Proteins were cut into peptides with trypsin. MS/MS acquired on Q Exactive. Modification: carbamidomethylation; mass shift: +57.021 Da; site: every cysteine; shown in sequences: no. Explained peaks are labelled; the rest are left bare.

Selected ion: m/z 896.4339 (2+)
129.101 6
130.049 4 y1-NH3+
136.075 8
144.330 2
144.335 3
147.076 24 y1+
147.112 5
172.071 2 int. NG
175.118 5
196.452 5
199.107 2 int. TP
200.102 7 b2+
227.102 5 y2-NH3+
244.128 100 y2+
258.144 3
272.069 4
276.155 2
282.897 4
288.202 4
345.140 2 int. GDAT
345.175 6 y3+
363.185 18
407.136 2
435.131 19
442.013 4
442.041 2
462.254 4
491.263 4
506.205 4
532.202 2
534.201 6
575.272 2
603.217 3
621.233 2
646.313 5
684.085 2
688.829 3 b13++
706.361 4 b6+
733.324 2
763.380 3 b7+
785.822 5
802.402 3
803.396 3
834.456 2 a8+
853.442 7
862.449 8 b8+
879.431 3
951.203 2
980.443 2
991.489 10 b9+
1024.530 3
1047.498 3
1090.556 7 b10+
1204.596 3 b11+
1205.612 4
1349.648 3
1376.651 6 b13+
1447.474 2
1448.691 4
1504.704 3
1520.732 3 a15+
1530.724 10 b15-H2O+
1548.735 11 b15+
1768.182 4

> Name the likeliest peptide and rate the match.
AQLQQHGVEVNGDATPQ - 99%

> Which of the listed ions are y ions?
y1, y2 and y3.